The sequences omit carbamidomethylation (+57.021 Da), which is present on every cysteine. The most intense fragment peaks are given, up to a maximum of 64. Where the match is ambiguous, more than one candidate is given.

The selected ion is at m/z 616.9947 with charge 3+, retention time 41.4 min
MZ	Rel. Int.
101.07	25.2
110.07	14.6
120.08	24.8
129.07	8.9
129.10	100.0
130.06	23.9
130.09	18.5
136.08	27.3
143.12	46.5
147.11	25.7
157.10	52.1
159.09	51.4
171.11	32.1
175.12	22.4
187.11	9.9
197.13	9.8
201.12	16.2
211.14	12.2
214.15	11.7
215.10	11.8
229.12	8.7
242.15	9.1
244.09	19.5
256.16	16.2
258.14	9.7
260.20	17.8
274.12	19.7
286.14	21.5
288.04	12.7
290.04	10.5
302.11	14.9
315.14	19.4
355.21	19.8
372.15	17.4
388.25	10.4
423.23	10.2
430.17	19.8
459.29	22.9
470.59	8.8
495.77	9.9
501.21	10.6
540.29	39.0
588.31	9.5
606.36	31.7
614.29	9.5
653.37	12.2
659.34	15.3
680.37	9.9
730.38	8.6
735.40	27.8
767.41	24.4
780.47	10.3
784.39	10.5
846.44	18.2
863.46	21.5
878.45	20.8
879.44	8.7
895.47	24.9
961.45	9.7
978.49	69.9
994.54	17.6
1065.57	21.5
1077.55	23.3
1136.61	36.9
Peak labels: 101.07 immonium Q; 110.07 immonium H; 129.10 y1-H2O; 130.09 y1-NH3; 143.12 a2; 147.11 y1; 159.09 immonium W; 171.11 b2; 201.12 y2-NH3; 242.15 AAV internal; 256.16 IAA internal; 258.14 a3; 286.14 b3; 355.21 y3; 430.17 DWQ internal; 540.29 y5; 653.37 y6; 767.41 y7; 784.39 b7; 878.45 y8-NH3; 895.47 y8; 994.54 y9; 1065.57 y10; 1136.61 y11
Plausible peptides:
1. VADWQIAAVQNIGQHAK | 99%
Modifications: none; Calculated monoisotopic mass: 1847.9642 Da; Error: -1.1 ppm; Matched intensity: 47%; Precursor neutral mass: 1847.962 Da

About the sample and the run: The protease here was trypsin. The instrument used was Q Exactive HF-X.